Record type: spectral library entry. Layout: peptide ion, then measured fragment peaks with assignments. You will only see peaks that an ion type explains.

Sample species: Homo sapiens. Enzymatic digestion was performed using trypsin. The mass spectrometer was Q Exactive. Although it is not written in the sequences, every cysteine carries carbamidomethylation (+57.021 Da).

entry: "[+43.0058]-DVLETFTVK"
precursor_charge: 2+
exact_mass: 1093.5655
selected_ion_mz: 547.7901
mz: [120.081,129.102,130.086,147.113,159.040,215.139,221.128,230.114,243.133,246.182,249.124,258.108,332.161,344.184,347.230,350.172,371.192,494.297,595.347,706.383,724.389,837.473]
abundance: [2,2,1,3,2,3,2,4,4,4,3,15,2,2,10,2,3,8,34,12,100,86]
ann: ["imm(F)","y1-H2O","y1-NH3","y1","b1","int(LE-CO)","int(TF-CO)","a2","int(LE)","y2","int(TF)","b2","int(TFT-H2O)","int(LET)","y3","int(TFT)","b3","y4","y5","y6-H2O","y6","y7"]
Assignment confidence: strong, 85%

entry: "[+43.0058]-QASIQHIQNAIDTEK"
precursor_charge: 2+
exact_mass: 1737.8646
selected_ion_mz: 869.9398
mz: [129.102,147.113,172.072,243.109,258.145,276.156,312.129,313.112,330.139,377.202,379.209,425.214,474.217,492.230,507.264,532.270,584.798,605.312,639.824,676.350,691.320,708.340,748.892,784.408,790.392,821.423,861.430,901.427,918.451,1031.537,1134.564,1168.595,1279.625,1296.666]
abundance: [1,2,3,5,3,2,10,1,4,14,2,11,3,19,1,1,9,7,10,10,6,18,5,6,23,13,7,35,31,58,23,100,41,29]
ann: ["y1-H2O","y1","b1","b2","y2-H2O","y2","b3-H2O","b3-NH3","b3","y3","int(IQH)","b4-H2O","y4-H2O","y4","y9-H2O²⁺","b9²⁺","y10²⁺","y5","y11-H2O²⁺","y6","b6-NH3","b6","y13²⁺","y14²⁺","y7","b7","precursor-NH3²⁺","y8-NH3","y8","y9","b10","y10","y11-NH3","y11"]
Assignment confidence: strong, 90%

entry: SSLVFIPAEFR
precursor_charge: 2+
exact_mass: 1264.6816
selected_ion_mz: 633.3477
mz: [270.145,288.156,298.140,322.187,387.224,602.292,619.320,732.403,879.472,978.540]
abundance: [8,4,1,5,2,4,44,20,100,35]
ann: ["b3-H2O","b3","int(PAE)","y2","b4","y5-NH3","y5","y6","y7","y8"]
Assignment confidence: very strong, 99%

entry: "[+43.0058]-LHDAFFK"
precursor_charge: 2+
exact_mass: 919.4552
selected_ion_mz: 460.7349
mz: [120.081,129.103,130.087,147.113,157.098,187.072,219.114,294.182,324.129,334.141,382.690,409.184,471.198,480.221,512.289,627.314]
abundance: [26,20,15,19,5,2,4,17,5,9,56,21,32,45,12,100]
ann: ["imm(F)","a1","y1-NH3","y1","b1","int(DA)","int(AF)","y2","int(HDA)","int(DAF)","y6²⁺","b3","int(HDAF)","b4","y4","y5"]
Assignment confidence: strong, 90%